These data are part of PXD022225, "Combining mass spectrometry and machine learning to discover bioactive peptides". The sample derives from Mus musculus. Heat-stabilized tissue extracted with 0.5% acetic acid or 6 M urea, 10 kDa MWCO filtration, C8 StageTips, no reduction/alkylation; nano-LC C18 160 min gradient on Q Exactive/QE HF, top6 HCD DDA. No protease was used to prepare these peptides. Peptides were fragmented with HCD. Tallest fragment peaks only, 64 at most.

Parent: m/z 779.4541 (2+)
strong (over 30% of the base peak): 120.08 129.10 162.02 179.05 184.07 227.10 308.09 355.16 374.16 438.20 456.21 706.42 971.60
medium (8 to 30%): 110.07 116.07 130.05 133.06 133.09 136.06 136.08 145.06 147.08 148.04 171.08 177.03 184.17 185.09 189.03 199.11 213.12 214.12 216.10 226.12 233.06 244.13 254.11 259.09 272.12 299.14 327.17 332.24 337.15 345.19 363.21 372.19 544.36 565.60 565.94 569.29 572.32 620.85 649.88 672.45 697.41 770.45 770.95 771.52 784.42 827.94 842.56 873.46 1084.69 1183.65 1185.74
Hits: {"[Acetyl]-AGTTTIEAVKRKIQ": "99%"}
Modifications: acetylation on the N-terminus
Elemental formula: C67H120N20O22
Precursor error: +3.2 ppm
Protein's organism: Mus musculus
Order not fixed by the main ion series: A1-G2, R11-K12
Peak identities:
130.05,y1-NH3
147.08,y1
171.08,b2
244.13,a3
254.11,b3-H2O
272.12,b3
355.16,b4-H2O
456.21,b5-H2O
544.36,y4
569.29,b6-H2O
649.88,b12 2+
672.45,y5
697.41,b13-H2O 2+
706.42,b13 2+
770.45,precursor-H2O 2+
770.95,precursor-NH3 2+
771.52,y6
842.56,y7
971.60,y8
1084.69,y9
1185.74,y10